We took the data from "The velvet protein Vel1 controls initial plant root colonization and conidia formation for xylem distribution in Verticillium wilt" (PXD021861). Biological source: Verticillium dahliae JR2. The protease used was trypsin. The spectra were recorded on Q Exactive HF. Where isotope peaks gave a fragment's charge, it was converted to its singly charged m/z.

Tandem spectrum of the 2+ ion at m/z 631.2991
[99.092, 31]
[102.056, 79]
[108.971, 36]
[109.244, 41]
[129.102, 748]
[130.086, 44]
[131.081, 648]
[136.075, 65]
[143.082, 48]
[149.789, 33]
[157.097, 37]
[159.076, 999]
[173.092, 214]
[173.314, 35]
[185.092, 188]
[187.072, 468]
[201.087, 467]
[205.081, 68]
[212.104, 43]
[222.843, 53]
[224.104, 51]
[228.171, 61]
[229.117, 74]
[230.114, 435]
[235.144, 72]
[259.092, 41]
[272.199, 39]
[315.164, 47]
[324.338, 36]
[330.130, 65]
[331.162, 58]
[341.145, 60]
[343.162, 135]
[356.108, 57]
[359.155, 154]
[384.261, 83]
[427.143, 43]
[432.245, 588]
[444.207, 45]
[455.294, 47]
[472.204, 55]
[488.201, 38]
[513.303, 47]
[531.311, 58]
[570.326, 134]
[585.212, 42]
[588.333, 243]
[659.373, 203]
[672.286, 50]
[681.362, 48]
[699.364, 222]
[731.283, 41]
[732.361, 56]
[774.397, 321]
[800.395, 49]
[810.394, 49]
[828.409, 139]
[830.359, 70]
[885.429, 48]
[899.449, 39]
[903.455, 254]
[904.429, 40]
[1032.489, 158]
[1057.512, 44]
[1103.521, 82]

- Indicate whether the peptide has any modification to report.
  No, nothing to report.

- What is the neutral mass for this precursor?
  In daltons, 1260.584, from (m/z − 1.00728) × 2.

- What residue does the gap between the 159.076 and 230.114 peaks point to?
  The gap comes to 71.038. The residue that fits is alanine (A), residue mass 71.037.

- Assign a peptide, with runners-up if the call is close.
  SAAEEDAGVKVEG (0.99)

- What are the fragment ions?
  imm. E 102.056, internal GV-CO 129.102, a2 131.081, internal AA 143.082, internal GV 157.097, b2 159.076, internal AE-CO 173.092, y2-H2O 187.072, internal AE 201.087, y2 205.081, b3-H2O 212.104, internal VK 228.171, internal VE 229.117, b3 230.114, internal EE 259.092, internal AEE 330.130, a4 331.162, b4-H2O 341.145, internal DAGV 343.162, b4 359.155, internal GVKV 384.261, y4 432.245, b5 488.201, y5-H2O 513.303, y5 531.311, y6-H2O 570.326, b6-H2O 585.212, y6 588.333, y7 659.373, b8 731.283, y8 774.397, b9 830.359, y9-H2O 885.429, y9 903.455, y10 1032.489, b11 1057.512, y11 1103.521

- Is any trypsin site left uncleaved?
  The count is 1, after K10.

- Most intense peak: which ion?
  The peak at m/z 159.076 belongs to b2, i.e. the first 2 residues (SA), charge 1+.